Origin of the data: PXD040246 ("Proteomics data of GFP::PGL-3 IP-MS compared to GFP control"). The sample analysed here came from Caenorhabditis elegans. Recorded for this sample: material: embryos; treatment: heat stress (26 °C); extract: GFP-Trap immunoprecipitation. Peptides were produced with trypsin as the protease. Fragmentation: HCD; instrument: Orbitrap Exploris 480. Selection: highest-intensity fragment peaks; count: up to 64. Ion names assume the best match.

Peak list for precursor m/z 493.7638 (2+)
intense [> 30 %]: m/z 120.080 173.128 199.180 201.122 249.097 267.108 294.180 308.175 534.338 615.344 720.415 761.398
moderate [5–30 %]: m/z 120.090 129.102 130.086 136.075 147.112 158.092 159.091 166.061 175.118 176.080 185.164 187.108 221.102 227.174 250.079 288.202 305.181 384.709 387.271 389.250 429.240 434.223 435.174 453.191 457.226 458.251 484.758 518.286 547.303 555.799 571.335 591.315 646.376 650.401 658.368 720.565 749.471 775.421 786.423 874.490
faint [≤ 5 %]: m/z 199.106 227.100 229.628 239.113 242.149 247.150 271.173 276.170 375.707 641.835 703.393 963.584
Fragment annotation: 120.08 = immonium F | 158.09 = y(1)-NH3 | 159.09 = immonium W | 175.12 = y(1) | 239.11 = a(2) | 249.10 = b(2)-H2O | 267.11 = b(2) | 271.17 = y(2)-NH3 | 288.20 = y(2) | 387.27 = y(3) | 429.24 = y(6)²⁺ | 435.17 = b(3)-H2O | 453.19 = b(3) | 484.76 = precursor-H2O²⁺ | 534.34 = y(4) | 703.39 = y(5)-NH3 | 720.42 = y(5)
Call: EHWFVLR (secure, 99%)
Modifications: none; Elemental formula: C48H67N13O10; Theoretical neutral mass: 985.5134 Da; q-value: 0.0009; Organism: Caenorhabditis elegans